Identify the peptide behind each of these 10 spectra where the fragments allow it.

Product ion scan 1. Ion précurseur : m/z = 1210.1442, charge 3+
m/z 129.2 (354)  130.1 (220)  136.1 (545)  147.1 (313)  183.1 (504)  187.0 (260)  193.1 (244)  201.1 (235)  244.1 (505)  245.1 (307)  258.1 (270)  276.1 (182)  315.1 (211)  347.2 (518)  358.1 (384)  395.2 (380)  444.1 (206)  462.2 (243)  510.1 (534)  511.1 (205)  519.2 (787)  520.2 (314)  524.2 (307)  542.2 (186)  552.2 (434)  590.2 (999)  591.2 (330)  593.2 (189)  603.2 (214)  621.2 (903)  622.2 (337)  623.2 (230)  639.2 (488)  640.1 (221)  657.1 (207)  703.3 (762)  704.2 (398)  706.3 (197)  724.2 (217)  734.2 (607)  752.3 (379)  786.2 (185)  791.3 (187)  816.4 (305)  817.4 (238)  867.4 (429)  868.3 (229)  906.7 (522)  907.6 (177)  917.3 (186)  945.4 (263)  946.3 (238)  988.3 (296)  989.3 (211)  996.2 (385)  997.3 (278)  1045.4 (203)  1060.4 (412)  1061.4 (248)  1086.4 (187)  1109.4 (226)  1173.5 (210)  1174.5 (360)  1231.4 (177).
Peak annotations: y1 at 147.1, y2 at 276.1, y3 at 347.2, y4 at 462.2, y5 at 519.2, y6 at 590.2, y7 at 703.3, y8 at 816.4, y9 at 945.4, y10 at 1060.4, y11 at 1173.5, b5 at 552.2, b6 at 639.2, b7 at 752.3, y1-H2O at 129.2, y2-H2O at 258.1, y4-H2O at 444.1, b6-H2O at 621.2, b8-H2O at 791.3, b11-H2O at 1086.4, a2 at 201.1, y16 2+ or y17-H3PO4 2+ at 906.7, y5 isotope at 520.2, y6 isotope at 591.2, b6-H2O isotope at 622.2, b6 isotope at 640.1, y7 isotope at 704.2, y10 isotope at 1061.4
Matches:
1. LDDAHSLGS(ph)GAGEGY(ph)EPIS(ph)DDELDEILAGDAEK: moderate, 65%
2. LDDAHS(ph)LGS(ph)GAGEGYEPIS(ph)DDELDEILAGDAEK: very low, 15%
3. anything else: very low, 20%

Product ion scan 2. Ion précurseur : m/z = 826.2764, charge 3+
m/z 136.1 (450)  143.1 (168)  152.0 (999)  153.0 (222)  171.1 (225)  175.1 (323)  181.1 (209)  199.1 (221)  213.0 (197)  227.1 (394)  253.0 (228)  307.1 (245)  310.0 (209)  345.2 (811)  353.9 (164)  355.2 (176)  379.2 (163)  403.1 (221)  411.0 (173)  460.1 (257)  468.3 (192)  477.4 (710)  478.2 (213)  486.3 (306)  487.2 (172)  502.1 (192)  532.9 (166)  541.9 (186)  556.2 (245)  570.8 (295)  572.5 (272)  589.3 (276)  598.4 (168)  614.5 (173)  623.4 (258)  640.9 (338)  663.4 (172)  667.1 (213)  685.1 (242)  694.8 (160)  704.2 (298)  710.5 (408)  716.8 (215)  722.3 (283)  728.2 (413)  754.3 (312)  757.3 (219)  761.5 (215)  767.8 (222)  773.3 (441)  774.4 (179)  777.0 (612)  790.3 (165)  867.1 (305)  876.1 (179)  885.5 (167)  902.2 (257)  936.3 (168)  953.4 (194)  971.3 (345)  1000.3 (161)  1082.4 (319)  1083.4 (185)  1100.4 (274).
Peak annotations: nothing assigned
Matches: no peptide assigned

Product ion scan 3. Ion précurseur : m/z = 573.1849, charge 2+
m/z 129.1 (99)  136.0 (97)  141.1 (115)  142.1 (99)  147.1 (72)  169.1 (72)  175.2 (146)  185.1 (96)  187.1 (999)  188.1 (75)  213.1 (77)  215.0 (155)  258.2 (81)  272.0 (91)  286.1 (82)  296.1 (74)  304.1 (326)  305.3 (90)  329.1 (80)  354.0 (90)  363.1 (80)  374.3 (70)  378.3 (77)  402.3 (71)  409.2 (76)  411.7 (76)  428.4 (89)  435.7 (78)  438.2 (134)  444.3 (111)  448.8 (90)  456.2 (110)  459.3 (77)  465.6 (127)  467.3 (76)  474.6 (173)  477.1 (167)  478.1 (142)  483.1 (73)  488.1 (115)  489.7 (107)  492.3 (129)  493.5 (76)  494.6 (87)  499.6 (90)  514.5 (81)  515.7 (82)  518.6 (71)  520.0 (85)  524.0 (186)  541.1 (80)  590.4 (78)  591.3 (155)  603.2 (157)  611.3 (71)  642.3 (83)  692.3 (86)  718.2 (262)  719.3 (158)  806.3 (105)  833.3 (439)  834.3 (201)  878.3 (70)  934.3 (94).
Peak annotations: y1 at 175.2, y2 at 304.1, y8 2+ at 515.7, b2 at 215.0, y2-H2O at 286.1, y3-NH3 at 402.3, y4-H3PO4 at 488.1, y5-H3PO4 at 603.2, y6-H3PO4 at 718.2, y7-H3PO4 at 833.3, a2 at 187.1, y6-H3PO4 isotope at 719.3, y7-H3PO4 isotope at 834.3
Matches:
1. DVDDDS(ph)DER: very high, 99%

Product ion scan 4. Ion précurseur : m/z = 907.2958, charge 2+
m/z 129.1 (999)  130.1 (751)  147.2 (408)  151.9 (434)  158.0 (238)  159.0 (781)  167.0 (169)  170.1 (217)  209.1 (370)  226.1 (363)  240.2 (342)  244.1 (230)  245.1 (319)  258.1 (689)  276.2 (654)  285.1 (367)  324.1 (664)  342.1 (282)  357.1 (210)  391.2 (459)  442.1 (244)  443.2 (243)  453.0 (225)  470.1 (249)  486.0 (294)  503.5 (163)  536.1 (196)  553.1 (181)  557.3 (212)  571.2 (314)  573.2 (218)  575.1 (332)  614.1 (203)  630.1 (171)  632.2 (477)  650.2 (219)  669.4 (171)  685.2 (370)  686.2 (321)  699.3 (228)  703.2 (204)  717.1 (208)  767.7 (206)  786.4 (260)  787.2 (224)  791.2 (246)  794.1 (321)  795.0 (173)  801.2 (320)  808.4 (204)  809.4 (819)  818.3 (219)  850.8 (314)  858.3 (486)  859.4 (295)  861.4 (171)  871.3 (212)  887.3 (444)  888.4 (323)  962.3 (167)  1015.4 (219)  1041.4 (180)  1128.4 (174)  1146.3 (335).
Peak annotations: y1 at 147.2, y2 at 276.2, y3 at 391.2, y6 at 801.2, y1-H2O at 129.1, y7-H3PO4 at 818.3, y9-H3PO4 2+ at 557.3, b4-H2O at 470.1, y5-H3PO4 or a5 at 575.1, y6-H3PO4 or a6 at 703.2, p-H3PO4 2+ at 858.3
Matches:
1. WDGEDKS(ph)DQS(ph)DDEK: very high, 99%

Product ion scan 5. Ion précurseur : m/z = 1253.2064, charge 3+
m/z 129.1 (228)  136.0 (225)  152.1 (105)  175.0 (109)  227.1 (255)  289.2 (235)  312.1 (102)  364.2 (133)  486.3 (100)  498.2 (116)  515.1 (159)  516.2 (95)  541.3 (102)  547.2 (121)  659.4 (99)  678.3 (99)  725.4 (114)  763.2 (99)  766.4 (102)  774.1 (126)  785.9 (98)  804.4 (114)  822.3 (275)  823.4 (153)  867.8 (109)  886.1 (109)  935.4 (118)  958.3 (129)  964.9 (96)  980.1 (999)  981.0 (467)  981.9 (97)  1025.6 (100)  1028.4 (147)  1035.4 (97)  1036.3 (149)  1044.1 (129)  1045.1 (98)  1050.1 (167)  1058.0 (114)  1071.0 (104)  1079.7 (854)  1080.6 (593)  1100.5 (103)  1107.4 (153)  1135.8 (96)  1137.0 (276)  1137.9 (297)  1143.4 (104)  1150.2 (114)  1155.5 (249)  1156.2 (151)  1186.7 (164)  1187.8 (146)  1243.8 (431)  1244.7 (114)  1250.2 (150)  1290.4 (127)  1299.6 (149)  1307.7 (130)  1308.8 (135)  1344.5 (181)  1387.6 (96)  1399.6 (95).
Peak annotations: y1 at 175.0, y2 at 289.2, y4 at 515.1, y6 at 725.4, y7 at 822.3, y8 at 935.4, y11 at 1290.4, y17 2+ at 980.1, y19 2+ at 1079.7, y20 2+ at 1137.0, y21 2+ at 1186.7, y22 2+ at 1243.8, b9 at 1143.4, b20 2+ at 1156.2, y4-NH3 at 498.2, y7-H2O at 804.4, b6-H3PO4 at 678.3, b19-H3PO4 2+ at 1058.0, b20-H3PO4 2+ or b19 2+ at 1107.4, y7 isotope at 823.4
Matches:
1. KS(ph)PSS(ph)ES(ph)EAENVDAQPQSTVRPEEIPPIPENR: low, 40%
2. KS(ph)PS(ph)SES(ph)EAENVDAQPQSTVRPEEIPPIPENR: low, 40%
3. KS(ph)PS(ph)S(ph)ESEAENVDAQPQSTVRPEEIPPIPENR: very low, 10%
4. KSPS(ph)S(ph)ES(ph)EAENVDAQPQSTVRPEEIPPIPENR: very low, 5%

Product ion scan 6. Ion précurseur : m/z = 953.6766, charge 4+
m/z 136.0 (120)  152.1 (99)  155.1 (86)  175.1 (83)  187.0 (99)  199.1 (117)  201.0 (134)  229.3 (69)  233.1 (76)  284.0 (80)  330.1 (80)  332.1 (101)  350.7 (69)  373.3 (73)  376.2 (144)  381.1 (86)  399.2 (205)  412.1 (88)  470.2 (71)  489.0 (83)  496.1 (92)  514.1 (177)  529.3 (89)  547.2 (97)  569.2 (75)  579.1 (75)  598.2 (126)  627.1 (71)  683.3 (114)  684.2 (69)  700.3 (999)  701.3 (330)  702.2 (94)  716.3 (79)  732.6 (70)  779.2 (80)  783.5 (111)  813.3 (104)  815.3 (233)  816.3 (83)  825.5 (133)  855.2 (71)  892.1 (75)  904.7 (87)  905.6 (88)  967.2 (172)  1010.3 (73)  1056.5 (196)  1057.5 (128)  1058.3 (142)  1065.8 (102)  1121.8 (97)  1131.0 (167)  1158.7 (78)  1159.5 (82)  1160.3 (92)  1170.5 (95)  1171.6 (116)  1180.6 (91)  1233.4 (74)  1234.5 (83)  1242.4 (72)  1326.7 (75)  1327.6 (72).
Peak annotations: y1 at 175.1, y6 at 700.3, y7 at 815.3, y10 at 1170.5, y12 at 1326.7, y13 2+ at 732.6, y17 2+ at 967.2, b2 at 187.0, b3 at 284.0, b5 at 470.2, b8 at 813.3, b13 at 1242.4, y6-NH3 at 683.3, b23-H2O 2+ at 1234.5, y6 isotope at 701.3, y7 isotope at 816.3
Matches:
1. ADPGEDDLGGTVDIVES(ph)EPENEHGVELLDPNNSIR: high, 95%

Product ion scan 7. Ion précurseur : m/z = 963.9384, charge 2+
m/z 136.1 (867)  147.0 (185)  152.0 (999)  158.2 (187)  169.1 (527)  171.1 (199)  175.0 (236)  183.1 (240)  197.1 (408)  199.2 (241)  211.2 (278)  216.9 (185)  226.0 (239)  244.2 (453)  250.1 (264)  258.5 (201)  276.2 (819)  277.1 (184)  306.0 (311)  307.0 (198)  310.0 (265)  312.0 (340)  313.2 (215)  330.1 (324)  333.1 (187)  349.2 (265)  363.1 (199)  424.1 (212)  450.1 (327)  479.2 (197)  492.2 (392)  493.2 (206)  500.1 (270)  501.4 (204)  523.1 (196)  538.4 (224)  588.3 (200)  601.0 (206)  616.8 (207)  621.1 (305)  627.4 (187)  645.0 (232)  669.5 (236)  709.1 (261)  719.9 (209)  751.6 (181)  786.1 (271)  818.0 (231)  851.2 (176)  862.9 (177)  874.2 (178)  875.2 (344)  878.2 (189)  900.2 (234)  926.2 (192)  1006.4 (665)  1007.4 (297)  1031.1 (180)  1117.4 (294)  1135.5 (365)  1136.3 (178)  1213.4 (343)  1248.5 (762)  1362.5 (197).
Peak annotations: y1 at 175.0, y2 at 276.2, y4 at 492.2, y5 at 621.1, y7 at 878.2, y9 at 1006.4, y10 at 1135.5, y11 at 1248.5, y10-H2O at 1117.4, b2-H2O at 171.1, y9 isotope at 1007.4, y10 isotope at 1136.3
Matches:
1. TST(ph)PVILEGAQEETDTR: low, 45%
2. TS(ph)TPVILEGAQEETDTR: low, 40%
3. T(ph)STPVILEGAQEETDTR: very low, 15%

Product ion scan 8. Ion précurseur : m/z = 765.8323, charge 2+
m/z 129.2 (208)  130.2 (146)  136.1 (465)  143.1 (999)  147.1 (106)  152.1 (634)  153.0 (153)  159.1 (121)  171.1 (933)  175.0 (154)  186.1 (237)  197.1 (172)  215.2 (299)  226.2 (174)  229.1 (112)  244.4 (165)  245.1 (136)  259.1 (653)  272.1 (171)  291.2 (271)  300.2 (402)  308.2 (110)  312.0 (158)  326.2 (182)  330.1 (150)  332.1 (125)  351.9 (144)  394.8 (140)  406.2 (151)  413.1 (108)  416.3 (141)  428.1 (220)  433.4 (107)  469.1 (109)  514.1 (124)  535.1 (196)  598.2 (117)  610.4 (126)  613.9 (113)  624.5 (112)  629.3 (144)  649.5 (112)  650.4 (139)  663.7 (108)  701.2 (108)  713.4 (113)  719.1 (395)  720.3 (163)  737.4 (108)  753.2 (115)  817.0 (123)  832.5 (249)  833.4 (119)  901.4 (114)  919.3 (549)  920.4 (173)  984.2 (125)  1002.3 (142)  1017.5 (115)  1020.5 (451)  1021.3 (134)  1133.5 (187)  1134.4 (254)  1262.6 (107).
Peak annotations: y1 at 147.1, y3 at 291.2, y4 at 406.2, y5 at 535.1, y6 at 650.4, y9 at 1017.5, b2 at 171.1, b3 at 300.2, b4 at 413.1, b5 at 514.1, y1-H2O at 129.2, y2-H2O at 186.1, y7-H3PO4 at 719.1, y8-H3PO4 at 832.5, y9-H3PO4 at 919.3, y10-H3PO4 at 1020.5, y11-H3PO4 at 1133.5, y12-H3PO4 at 1262.6, a2 at 143.1, a3 at 272.1, y7-H3PO4 isotope at 720.3, y8-H3PO4 isotope at 833.4, y9-H3PO4 isotope at 920.4, y10-H3PO4 isotope at 1021.3
Matches:
1. AVELTSLS(ph)DEDSGK: moderate, 75%
2. AVELTS(ph)LSDEDSGK: very low, 20%

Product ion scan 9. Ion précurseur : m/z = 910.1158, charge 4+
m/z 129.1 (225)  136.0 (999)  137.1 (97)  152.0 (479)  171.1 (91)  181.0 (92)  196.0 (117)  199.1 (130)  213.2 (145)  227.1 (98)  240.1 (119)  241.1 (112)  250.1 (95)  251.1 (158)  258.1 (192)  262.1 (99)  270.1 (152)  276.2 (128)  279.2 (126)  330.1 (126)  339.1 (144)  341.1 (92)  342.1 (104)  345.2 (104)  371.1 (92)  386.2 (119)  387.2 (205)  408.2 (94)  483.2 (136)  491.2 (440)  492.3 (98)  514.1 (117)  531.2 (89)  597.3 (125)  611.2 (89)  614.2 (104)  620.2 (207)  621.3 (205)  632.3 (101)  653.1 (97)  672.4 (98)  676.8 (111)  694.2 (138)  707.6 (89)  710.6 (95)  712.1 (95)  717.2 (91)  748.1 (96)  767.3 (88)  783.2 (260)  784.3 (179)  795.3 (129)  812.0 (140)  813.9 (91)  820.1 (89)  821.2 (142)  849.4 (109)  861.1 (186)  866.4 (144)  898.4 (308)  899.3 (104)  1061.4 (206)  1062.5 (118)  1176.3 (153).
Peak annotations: nothing assigned
Matches: unidentified

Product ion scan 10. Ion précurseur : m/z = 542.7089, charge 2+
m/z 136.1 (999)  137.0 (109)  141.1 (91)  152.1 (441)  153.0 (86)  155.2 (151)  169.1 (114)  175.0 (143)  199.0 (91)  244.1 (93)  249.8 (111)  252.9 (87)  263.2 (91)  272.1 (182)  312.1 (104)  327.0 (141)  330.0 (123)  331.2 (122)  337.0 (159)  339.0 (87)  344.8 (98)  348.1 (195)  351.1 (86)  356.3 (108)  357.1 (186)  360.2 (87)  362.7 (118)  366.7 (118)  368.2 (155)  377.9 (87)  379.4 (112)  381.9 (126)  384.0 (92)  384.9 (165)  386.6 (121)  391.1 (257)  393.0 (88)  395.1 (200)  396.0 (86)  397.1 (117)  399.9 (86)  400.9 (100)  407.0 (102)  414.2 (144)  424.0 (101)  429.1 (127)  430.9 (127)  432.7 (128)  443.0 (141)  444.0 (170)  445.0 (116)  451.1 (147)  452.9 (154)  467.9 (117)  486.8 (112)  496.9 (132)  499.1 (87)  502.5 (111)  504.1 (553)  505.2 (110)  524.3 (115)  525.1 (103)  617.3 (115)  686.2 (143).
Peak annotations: nothing assigned
Matches: no peptide assigned

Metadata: Sample species: Mus musculus. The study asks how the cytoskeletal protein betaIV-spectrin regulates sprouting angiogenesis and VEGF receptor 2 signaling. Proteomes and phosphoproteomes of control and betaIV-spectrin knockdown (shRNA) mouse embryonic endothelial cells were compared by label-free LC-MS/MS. Which instrument? Orbitrap Fusion Lumos. The fragment scans are low resolution (about ±0.5 m/z).